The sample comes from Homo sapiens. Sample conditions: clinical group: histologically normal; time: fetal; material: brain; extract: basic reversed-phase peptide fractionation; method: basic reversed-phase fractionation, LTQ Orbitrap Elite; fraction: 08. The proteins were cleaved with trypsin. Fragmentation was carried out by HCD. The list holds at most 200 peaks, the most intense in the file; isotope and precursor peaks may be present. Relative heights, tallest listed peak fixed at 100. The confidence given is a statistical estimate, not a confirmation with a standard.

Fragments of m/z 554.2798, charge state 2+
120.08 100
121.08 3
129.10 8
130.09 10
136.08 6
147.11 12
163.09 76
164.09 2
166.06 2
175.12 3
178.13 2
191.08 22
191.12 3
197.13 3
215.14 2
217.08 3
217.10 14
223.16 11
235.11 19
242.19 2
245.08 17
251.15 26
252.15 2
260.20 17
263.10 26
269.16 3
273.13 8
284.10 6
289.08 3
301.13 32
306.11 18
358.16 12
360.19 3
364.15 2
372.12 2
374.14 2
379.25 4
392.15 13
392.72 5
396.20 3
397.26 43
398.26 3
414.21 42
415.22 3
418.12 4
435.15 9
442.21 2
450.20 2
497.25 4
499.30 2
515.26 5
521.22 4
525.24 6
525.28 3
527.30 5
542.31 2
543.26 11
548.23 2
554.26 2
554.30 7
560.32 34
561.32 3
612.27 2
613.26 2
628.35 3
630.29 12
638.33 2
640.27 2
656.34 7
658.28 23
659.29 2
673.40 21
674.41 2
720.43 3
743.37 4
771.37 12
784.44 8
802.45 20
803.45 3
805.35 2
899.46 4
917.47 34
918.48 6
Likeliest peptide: (carb)-FDELYHLK
Match confidence: almost certain
Next best: none
Modifications: carbamylation on the N-terminus; Chemical formula: C52H74N12O15; Calculated mass: 1106.5397 Da; Error: +4.9 ppm; Order not shown by the fragments: none
Identified fragments: y1 147.11; y2 260.20; y3 397.26; y4 560.32; y5 673.40; y6 802.45; y7 917.47; b1 191.08; b2 306.11; b3 435.15; b4 548.23; y1-H2O 129.10; y1-NH3 130.09; y2-H2O 242.19; y3-H2O 379.25; y4-H2O 542.31; y6-H2O 784.44; y6-H2O++ 392.72; y7-H2O 899.46; a1 163.09; internal DE-CO 217.08; internal HL-CO 223.16; internal DE 245.08; internal HL 251.15; internal YH-CO 273.13; internal YH 301.13; internal DEL 358.16; internal LYH 414.21; internal DELY 521.22; internal LYHL 527.30; internal ELYH 543.26; imm. F 120.08; imm. Y 136.08; imm. F isotope 121.08; a1 isotope 164.09; internal HL isotope 252.15; y3 isotope 398.26; internal LYH isotope 415.22; y4 isotope 561.32; y5 isotope 674.41; y6 isotope 803.45; y7 isotope 918.48